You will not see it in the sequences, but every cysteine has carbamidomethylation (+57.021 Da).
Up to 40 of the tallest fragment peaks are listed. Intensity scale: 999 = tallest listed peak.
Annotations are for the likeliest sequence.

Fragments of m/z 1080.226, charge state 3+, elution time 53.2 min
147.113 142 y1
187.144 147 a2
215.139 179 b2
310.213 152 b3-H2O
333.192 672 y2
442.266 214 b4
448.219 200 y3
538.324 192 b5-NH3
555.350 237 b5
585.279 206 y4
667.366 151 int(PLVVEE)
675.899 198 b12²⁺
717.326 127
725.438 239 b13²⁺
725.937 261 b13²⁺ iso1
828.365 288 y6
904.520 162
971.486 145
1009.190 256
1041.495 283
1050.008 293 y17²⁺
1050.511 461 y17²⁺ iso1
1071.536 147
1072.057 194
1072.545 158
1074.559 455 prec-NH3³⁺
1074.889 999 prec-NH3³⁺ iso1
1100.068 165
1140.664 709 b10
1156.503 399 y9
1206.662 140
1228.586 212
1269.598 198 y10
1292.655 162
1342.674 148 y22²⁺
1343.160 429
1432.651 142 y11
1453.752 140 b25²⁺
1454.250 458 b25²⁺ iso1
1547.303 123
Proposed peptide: TLLNITKEQVPLVVEEYLDNVNEHDWK [0.99]
Molecular formula: C146H228N36O47 | Bonds covered: 14 of 26

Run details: Sample conditions: run type: standard. Fragmentation mode: HCD. Sample: chemically synthesised peptides.